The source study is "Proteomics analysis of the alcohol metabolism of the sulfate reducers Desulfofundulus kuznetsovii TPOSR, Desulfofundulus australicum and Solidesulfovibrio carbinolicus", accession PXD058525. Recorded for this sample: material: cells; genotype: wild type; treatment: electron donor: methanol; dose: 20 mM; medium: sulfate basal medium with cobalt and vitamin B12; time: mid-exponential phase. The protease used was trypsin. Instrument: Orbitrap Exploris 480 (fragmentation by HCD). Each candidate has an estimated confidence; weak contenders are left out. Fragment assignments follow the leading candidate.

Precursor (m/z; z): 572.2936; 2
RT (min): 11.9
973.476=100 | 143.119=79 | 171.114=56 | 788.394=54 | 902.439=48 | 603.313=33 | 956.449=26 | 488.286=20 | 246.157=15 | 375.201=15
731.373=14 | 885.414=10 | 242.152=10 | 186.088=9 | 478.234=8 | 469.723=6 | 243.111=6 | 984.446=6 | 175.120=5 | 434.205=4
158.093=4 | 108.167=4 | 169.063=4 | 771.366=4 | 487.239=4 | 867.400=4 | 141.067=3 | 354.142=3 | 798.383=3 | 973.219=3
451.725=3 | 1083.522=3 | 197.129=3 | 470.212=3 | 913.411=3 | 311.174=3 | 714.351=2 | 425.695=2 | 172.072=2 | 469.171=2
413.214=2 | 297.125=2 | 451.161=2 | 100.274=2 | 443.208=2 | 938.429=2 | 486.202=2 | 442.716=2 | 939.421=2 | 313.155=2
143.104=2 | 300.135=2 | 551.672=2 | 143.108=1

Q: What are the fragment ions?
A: 175.12 [y1], 246.16 [y2], 375.20 [y3], 488.29 [y4], 603.31 [y5], 731.37 [y6], 788.39 [y7], 902.44 [y8], 451.73 [y8^2], 973.48 [y9], 487.24 [y9^2], 171.11 [b2], 242.15 [b3], 413.21 [b5], 158.09 [y1-NH3], 714.35 [y6-NH3], 771.37 [y7-NH3], 885.41 [y8-NH3], 442.72 [y8-H2O^2], 443.21 [y8-NH3^2], 956.45 [y9-NH3], 478.23 [y9-H2O^2], 143.12 [a2], 172.07 [int(NG)], 186.09 [int(AN)], 243.11 [int(ANG)], 300.14 [int(NGQ)]

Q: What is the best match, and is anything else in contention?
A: AVANGQDIEAR
Confidence in the match: firm, 99%

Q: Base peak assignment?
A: Identity of m/z 973.476: y9 - the last 9 residues (ANGQDIEAR), charge 1+.